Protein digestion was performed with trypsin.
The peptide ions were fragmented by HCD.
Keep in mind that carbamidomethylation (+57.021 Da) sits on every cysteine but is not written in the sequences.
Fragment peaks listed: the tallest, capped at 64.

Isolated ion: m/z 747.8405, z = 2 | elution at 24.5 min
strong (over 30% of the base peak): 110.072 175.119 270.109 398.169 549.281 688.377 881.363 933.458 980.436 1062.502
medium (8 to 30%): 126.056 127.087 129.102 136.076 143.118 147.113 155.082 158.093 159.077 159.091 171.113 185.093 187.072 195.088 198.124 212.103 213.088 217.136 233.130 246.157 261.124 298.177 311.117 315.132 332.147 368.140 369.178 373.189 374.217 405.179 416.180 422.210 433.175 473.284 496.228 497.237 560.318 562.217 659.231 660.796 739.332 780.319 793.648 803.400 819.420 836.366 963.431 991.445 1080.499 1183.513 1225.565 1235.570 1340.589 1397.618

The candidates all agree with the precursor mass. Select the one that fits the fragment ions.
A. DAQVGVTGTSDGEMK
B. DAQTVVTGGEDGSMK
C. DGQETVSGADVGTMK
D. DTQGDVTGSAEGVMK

Option B. Compare the matched b and y ions: 3 for A, 8 for B, 1 for C and 1 for D.

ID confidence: 98%
Matched peaks:
147.113	y1
422.210	y4
780.319	y8
881.363	y9
980.436	y10
187.072	b2
315.132	b3
416.180	b4
129.102	y1-H2O
261.124	y2-NH3
405.179	y4-NH3
398.169	b4-H2O
497.237	b5-H2O
159.077	a2
739.332	parent-NH3^2+
Probably co-isolated: PGDYENMQSVQAR (2+, m/z 747.84): b2 155.082, y1 175.119, y2 246.157, b3 270.109, y3 374.217, b4 433.175, y4 473.284, y5 560.318, b5 562.217, y6 688.377, y7 819.420, y8 933.458, y9 1062.502, y10 1225.565, y11 1340.589, y12 1397.618